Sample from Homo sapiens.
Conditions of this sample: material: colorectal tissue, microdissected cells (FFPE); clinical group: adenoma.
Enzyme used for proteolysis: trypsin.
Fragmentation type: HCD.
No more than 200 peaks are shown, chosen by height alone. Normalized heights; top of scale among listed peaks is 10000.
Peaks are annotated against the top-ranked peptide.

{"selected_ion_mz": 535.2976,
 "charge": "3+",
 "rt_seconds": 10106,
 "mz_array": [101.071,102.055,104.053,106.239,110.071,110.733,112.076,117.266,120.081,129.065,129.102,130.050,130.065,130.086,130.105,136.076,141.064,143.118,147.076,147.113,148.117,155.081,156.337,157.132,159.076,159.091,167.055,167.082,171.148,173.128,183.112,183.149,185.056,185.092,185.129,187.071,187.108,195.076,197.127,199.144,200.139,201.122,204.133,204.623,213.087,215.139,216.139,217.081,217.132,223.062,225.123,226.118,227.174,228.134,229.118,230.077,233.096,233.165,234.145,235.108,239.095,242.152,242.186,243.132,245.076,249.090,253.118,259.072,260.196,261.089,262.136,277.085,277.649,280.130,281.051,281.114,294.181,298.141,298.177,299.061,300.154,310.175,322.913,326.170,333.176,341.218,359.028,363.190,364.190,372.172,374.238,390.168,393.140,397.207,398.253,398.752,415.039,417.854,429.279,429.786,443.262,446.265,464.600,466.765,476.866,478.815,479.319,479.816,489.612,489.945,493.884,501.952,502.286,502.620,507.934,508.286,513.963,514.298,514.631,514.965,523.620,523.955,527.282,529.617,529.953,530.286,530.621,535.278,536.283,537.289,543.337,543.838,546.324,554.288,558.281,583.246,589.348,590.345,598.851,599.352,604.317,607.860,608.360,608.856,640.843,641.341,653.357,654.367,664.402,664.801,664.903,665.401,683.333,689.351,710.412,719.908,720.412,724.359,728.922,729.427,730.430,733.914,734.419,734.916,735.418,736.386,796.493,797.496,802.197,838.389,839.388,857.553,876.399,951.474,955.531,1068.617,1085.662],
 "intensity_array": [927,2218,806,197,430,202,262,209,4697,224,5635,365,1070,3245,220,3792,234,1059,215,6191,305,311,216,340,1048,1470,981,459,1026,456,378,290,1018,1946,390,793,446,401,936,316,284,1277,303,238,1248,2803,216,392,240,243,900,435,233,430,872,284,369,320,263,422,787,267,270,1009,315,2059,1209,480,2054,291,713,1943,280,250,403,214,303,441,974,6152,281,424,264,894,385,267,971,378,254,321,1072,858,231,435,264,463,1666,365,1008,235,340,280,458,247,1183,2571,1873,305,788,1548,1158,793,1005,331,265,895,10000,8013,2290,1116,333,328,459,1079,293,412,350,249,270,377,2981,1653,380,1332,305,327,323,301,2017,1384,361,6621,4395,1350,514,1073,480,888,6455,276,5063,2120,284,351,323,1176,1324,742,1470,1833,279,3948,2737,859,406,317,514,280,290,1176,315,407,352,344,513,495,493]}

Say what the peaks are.
102.055 (imm(E)), 104.053 (imm(M)), 129.102 (y1-H2O), 130.086 (y1-NH3), 147.113 (y1), 148.117 (y1 M+1), 213.087 (b2-CH4SO), 242.186 (y2-H2O), 249.090 (a2), 259.072 (b2-H2O), 260.196 (y2), 277.085 (b2), 326.170 (b3-CH4SO), 341.218 (internal-LLN), 374.238 (y3), 390.168 (b3), 429.279 (y7++), 478.815 (y8++), 479.319 (y8++ M+1), 479.816 (y8++ M+2), 513.963 (precursor-CH4SO+++), 514.298 (precursor-CH4SO+++ M+1), 514.631 (precursor-CH4SO+++ M+2), 514.965 (precursor-CH4SO+++ M+3), 529.617 (precursor-NH3+++), 529.953 (precursor-NH3+++ M+1), 530.286 (precursor-NH3+++ M+2), 530.621 (precursor-NH3+++ M+3), 543.337 (y9++), 543.838 (y9++ M+1), 598.851 (y10-H2O++), 599.352 (y10-H2O++ M+1), 607.860 (y10++), 608.360 (y10++ M+1), 664.402 (y11++), 664.903 (y11++ M+1), 665.401 (y11++ M+2), 719.908 (y12-H2O++), 720.412 (y12-NH3++), 728.922 (y12++), 729.427 (y12++ M+1), 857.553 (y7), 1085.662 (y9)

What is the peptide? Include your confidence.
M[+15.9949]ELEEVTRLLNLK
Estimated confidence: 0.99